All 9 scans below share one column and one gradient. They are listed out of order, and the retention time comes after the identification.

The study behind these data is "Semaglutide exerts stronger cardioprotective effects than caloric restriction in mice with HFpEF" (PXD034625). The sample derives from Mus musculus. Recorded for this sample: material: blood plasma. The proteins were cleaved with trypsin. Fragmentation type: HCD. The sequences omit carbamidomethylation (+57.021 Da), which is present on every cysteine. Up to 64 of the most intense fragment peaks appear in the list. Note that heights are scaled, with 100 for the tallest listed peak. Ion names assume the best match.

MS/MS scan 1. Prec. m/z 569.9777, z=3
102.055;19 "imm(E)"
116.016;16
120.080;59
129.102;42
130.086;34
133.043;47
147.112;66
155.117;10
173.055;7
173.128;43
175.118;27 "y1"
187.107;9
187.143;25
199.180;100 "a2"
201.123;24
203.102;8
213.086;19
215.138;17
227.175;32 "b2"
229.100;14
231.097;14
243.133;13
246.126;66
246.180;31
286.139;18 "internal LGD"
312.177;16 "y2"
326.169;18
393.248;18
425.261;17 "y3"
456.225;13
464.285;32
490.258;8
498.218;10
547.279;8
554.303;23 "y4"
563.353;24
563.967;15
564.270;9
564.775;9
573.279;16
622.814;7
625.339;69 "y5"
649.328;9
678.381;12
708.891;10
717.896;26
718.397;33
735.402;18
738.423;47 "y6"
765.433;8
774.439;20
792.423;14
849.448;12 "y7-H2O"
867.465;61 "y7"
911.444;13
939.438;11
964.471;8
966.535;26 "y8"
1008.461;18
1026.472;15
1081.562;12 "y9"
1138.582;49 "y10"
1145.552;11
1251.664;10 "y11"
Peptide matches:
1) LLETLGDVEIAELHR 90%
RT: 47.3 min

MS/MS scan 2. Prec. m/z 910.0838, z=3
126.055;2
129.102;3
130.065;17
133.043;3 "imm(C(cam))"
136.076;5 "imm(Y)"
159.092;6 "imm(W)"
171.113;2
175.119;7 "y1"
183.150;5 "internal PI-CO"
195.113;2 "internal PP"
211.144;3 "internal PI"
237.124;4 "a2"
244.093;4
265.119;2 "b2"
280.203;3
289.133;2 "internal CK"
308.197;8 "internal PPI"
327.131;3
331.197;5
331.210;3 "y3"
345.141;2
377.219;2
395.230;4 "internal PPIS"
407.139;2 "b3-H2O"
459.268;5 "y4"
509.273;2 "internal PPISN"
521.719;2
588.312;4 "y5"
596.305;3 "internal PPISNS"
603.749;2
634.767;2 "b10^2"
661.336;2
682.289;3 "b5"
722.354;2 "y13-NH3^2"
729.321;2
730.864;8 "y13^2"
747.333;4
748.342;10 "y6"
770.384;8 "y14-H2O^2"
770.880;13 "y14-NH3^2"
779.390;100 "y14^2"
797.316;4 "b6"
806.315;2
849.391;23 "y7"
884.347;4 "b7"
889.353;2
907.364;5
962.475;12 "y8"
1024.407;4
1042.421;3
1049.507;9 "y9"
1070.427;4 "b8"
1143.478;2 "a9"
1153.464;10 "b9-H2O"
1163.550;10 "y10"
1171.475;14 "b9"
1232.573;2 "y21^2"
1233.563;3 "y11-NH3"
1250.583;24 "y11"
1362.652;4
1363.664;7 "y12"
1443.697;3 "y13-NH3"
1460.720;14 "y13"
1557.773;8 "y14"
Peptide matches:
1) YTCKEDSWTPPISNSLTCEQGVR 99%
RT: 36.9 min

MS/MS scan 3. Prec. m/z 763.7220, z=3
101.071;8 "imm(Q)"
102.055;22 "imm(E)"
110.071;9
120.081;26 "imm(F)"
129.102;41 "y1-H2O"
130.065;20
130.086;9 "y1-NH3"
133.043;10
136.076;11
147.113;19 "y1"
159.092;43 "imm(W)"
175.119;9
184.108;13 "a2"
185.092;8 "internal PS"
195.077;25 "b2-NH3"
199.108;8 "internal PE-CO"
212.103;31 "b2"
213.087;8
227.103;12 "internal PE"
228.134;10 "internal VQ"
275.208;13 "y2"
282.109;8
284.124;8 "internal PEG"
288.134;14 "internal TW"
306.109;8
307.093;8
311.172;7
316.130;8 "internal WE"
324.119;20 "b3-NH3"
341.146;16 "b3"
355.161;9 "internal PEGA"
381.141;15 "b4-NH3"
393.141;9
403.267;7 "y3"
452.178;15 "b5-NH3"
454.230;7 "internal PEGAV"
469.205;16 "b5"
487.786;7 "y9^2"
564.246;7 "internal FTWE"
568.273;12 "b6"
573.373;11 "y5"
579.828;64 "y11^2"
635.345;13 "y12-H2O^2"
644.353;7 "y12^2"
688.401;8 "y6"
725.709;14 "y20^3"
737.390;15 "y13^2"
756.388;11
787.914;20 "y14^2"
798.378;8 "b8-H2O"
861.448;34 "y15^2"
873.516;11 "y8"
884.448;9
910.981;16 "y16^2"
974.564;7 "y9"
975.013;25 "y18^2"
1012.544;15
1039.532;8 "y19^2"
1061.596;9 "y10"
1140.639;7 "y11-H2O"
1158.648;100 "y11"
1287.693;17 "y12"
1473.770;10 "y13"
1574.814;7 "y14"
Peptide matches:
1) NPEGAVFTWEPSTGKDAVQKK 99%
RT: 28.8 min

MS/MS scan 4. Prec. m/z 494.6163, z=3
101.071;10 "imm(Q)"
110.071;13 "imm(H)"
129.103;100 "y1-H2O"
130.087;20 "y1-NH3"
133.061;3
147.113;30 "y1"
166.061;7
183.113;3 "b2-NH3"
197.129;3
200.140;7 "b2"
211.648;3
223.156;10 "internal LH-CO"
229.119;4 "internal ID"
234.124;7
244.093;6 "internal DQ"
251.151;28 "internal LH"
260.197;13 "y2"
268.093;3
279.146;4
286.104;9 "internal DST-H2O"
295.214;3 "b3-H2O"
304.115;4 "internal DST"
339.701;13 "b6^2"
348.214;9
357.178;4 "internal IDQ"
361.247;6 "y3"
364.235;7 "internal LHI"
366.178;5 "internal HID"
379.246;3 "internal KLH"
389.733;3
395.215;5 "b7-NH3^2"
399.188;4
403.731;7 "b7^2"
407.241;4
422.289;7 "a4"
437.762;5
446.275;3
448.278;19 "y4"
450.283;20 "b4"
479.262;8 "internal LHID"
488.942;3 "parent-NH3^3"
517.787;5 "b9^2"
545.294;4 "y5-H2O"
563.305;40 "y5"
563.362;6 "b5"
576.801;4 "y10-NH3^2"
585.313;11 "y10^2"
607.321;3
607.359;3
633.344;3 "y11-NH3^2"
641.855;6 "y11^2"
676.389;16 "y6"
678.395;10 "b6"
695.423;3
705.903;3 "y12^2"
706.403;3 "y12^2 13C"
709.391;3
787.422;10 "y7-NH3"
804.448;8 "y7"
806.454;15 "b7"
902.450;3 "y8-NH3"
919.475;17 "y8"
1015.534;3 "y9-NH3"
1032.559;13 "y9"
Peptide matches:
1) AKLHIDQIDSTLK 99%
RT: 24.0 min

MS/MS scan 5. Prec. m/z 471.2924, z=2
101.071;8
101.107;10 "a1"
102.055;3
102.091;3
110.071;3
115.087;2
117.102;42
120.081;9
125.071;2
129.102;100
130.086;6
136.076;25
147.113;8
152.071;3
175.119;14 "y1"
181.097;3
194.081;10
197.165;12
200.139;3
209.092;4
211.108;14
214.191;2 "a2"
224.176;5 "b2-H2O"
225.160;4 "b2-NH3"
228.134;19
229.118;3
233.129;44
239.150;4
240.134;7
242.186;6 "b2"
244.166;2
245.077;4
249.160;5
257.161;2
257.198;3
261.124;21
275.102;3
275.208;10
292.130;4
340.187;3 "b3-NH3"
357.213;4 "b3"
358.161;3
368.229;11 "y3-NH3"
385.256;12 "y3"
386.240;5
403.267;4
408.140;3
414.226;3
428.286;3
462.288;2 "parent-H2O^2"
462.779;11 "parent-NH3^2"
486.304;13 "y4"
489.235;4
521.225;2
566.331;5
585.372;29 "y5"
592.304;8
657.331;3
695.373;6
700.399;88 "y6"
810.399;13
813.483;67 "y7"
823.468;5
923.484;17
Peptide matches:
1) KLDVTPIR 99%
RT: 18.0 min

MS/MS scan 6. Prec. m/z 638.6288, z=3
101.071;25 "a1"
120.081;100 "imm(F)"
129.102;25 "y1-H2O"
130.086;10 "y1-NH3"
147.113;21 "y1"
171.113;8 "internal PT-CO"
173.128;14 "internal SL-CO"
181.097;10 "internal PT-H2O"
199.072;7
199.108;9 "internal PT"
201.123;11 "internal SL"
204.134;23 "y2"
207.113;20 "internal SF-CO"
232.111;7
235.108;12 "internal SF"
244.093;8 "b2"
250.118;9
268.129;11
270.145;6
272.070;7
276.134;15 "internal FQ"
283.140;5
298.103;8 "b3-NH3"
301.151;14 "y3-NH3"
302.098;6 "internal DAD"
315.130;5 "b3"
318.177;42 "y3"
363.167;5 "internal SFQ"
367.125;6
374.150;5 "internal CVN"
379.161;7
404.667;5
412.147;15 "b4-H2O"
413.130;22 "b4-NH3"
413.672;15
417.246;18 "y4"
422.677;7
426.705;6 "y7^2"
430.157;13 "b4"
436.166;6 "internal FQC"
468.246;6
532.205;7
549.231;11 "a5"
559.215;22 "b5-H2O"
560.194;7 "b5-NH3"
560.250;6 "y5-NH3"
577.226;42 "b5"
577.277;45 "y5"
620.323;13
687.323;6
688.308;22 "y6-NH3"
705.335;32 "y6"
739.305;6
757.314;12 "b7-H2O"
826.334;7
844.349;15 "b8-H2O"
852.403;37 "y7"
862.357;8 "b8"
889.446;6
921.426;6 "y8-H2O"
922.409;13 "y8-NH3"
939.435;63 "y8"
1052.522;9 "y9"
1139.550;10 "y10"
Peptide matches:
1) QDADFPTSLSFQCVNGK 99%
RT: 45.0 min

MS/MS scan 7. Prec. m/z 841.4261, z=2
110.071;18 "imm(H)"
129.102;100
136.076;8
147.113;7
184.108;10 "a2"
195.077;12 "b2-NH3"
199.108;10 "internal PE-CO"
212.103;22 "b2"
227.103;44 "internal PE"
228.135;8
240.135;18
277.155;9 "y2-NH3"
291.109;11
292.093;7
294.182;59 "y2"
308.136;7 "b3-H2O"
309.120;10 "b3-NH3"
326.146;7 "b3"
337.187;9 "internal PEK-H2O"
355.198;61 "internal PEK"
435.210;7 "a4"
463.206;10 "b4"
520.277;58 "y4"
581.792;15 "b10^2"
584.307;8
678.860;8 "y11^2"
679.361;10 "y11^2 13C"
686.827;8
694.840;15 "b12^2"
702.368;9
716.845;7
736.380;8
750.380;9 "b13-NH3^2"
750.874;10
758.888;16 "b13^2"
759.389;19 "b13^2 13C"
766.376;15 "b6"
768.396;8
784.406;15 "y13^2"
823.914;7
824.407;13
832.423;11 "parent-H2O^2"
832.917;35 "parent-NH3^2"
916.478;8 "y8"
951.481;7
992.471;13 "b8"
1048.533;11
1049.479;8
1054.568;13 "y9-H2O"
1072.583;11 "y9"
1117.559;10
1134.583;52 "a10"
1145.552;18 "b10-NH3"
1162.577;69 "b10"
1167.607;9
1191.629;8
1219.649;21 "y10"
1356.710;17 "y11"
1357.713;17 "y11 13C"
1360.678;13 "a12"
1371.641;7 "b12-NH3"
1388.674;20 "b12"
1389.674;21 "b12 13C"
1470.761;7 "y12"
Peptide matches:
1) NPNHFRPEGLPEKF 99%
RT: 25.6 min

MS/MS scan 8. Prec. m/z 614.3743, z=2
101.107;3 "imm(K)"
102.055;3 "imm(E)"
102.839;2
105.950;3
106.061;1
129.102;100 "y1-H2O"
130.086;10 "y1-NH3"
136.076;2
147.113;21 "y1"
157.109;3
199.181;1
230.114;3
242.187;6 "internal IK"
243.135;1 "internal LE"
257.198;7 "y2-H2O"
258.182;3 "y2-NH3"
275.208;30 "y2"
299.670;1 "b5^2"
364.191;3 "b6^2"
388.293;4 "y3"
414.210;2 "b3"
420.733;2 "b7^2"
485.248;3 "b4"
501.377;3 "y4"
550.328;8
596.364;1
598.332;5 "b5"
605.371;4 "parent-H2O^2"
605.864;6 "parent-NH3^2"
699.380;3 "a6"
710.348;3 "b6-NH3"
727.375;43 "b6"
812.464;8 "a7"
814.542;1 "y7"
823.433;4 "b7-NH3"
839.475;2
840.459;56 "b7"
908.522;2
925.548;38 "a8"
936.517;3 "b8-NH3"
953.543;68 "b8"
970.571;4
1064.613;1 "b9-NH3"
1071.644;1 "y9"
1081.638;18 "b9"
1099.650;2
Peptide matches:
1) RQEALELIKK 99%
RT: 15.4 min

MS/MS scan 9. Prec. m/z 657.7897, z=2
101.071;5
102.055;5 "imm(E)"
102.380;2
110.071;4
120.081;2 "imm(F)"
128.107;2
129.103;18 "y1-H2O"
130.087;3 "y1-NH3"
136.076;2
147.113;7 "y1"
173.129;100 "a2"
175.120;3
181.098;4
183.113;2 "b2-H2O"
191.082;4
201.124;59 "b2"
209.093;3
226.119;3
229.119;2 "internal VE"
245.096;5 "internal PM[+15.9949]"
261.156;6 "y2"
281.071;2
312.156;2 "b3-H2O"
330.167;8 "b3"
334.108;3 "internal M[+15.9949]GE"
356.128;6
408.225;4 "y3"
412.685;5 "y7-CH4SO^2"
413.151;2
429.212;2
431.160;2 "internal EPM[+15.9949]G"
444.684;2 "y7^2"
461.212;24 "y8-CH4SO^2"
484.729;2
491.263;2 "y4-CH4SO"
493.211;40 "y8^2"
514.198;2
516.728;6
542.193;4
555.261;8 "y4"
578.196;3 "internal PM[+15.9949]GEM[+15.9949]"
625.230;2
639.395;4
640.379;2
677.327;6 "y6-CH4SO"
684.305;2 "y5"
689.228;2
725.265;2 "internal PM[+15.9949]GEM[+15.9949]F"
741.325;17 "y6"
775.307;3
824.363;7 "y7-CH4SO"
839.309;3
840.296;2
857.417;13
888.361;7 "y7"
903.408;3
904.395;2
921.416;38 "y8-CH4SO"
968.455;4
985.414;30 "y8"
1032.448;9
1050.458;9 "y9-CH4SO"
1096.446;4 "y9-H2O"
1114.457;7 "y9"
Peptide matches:
1) TVEPM[+15.9949]GEM[+15.9949]FNK 99%
RT: 14.6 min